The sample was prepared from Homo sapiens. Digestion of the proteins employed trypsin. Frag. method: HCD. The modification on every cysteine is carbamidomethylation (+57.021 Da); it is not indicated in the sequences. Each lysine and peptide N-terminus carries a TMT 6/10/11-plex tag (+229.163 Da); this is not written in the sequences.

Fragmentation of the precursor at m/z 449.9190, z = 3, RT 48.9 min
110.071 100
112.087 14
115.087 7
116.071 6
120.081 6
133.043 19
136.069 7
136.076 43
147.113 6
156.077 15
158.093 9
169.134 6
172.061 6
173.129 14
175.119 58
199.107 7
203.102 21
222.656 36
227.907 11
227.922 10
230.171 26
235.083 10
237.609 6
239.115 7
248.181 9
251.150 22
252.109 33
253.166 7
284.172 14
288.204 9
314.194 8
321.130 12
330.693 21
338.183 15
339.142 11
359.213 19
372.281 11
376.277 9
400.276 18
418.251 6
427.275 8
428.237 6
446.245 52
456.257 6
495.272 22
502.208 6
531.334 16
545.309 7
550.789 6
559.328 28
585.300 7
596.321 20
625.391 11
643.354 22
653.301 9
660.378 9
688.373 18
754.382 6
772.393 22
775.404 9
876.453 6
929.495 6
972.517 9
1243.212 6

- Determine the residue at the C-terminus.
  Arginine, symbol R.

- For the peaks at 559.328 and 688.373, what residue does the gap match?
  It works out to 129.045, which fits glutamate (E) (residue mass 129.043).

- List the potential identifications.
  ESIESEIRR [99%]

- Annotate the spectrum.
  175.12 (y1) | 222.66 (y3++) | 660.38 (y5) | 330.69 (y5++) | 495.27 (y8++) | 359.21 (b1) | 446.25 (b2) | 559.33 (b3) | 688.37 (b4) | 775.40 (b5) | 158.09 (y1-NH3) | 314.19 (y2-NH3) | 427.28 (y3-NH3) | 643.35 (y5-NH3) | 772.39 (y6-NH3) | 972.52 (y8-NH3) | 428.24 (b2-H2O) | 418.25 (a2) | 531.33 (a3) | 112.09 (Imm-R-NH3) | 230.17 (cleaved tag)